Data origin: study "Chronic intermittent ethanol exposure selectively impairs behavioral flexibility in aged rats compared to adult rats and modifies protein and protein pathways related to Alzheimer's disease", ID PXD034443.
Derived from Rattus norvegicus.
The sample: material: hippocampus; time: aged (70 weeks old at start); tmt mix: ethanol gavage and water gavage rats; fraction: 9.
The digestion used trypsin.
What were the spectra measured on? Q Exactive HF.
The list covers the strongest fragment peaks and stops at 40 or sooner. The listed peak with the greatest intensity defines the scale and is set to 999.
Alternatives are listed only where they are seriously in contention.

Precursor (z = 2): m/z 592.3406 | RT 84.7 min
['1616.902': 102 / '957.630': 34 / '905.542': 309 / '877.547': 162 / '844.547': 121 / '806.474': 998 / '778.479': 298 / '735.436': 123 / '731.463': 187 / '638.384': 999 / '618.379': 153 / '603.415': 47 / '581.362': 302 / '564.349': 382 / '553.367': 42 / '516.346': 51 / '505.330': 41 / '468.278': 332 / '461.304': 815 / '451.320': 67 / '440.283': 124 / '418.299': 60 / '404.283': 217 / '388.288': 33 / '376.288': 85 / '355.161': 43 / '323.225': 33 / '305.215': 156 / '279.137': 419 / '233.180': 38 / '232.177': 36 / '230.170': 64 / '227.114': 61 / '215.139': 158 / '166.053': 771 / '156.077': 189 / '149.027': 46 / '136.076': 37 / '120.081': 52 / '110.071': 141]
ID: (tmtpro)-YLGPAVLM(ox)
Reliability: 0.99
Elemental formula: C49[13C]7H91N9[15N]2O14S; Bonds covered: 7 of 7; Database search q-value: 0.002; Precursor neutral mass: 1182.667 Da
Marked peaks: 638.384 b3 | 806.474 b5 | 166.053 y1 | 279.137 y2 | 468.278 b1 | 905.542 b6 | 581.362 b2 | 778.479 a5 | 877.547 a6 | 215.139 y2-CH4SO | 305.215 whole tag | 440.283 a1 | 735.436 b4 | 553.367 a2 | 136.076 imm(Y)